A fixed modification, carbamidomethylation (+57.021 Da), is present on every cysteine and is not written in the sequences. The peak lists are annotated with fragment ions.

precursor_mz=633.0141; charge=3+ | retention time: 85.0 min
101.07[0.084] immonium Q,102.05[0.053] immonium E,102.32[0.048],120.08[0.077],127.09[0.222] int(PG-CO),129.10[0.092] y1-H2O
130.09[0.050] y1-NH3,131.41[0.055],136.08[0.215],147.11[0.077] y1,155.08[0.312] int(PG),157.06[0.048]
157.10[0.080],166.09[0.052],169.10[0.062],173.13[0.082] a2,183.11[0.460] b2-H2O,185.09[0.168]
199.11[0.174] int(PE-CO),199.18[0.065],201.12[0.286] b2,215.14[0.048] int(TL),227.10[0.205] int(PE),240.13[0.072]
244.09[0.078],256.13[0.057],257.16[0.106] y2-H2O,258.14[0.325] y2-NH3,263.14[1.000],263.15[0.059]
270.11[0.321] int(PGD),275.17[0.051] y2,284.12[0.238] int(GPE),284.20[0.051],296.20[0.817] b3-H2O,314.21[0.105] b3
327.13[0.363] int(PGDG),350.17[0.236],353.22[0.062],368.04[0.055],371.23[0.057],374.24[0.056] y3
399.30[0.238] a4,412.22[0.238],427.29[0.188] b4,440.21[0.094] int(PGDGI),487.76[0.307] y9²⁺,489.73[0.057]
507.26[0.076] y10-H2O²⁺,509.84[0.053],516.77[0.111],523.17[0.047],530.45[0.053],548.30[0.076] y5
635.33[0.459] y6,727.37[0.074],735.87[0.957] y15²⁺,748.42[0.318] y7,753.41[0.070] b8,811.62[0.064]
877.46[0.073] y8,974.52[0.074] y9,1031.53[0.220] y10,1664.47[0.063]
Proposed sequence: VTLIPGDGIGPEISSSVQK
Estimated probability: 0.99
Modified residues: none
Formula: C83H141N21O29
Precursor error: +0.0 ppm
Explained intensity: 70%
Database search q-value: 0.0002
Observed mass: 1896.020 Da
Residues whose order the peaks leave open: V1-T2, P5-G8

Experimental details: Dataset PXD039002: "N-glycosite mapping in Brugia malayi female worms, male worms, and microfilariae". Species sampled: Brugia malayi. Sample conditions: material: whole worms; time: adult female; treatment: PNGase F deglycosylation in 18O water; extract: total tryptic peptides (no enrichment). The proteins were cleaved with trypsin. How were the spectra acquired? On Q Exactive, using HCD.